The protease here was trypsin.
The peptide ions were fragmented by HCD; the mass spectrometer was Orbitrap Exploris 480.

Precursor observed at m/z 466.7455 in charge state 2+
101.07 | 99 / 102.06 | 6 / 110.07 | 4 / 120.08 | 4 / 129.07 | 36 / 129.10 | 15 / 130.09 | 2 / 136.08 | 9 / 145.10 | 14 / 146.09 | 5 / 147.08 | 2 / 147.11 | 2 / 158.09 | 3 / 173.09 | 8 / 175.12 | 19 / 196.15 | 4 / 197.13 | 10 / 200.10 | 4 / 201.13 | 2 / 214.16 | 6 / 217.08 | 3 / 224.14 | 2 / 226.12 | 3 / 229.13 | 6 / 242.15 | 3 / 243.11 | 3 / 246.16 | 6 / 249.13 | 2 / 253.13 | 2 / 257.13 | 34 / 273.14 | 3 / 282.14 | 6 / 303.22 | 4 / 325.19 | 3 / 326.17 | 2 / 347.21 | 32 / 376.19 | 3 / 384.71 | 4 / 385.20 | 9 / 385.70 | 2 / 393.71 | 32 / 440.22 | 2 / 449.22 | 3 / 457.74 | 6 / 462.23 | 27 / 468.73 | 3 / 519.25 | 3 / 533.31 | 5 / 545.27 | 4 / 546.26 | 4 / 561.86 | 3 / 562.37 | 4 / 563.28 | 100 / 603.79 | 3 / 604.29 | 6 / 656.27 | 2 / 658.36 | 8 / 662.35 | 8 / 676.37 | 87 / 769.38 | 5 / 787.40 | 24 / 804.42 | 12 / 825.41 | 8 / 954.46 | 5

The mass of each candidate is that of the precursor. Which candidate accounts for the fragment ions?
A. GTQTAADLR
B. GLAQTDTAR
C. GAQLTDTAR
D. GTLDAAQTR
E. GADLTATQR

C. Matched b and y ions per candidate: 1 for A, 7 for B, 10 for C, 1 for D and 3 for E.

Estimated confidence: 0.99
Peak annotations:
- 563.28: y5
- 101.07: a2
- 676.37: y6
- 129.07: b2
- 257.13: b3
- 393.71: y7-H2O²⁺
- 347.21: y3
- 462.23: y4
- 787.40: y7-NH3
- 175.12: y1
- 145.10: internal-TA-CO
- 804.42: y7
- 658.36: y6-H2O
- 173.09: internal-TA
- 214.16: internal-QL-CO
- 282.14: y5²⁺
- 246.16: y2
- 457.74: precursor-H2O²⁺
- 229.13: a3
- 545.27: y5-H2O
- 200.10: internal-AQ
- 217.08: internal-TD
- 158.09: y1-NH3
- 273.14: y5-H2O²⁺
- 242.15: internal-QL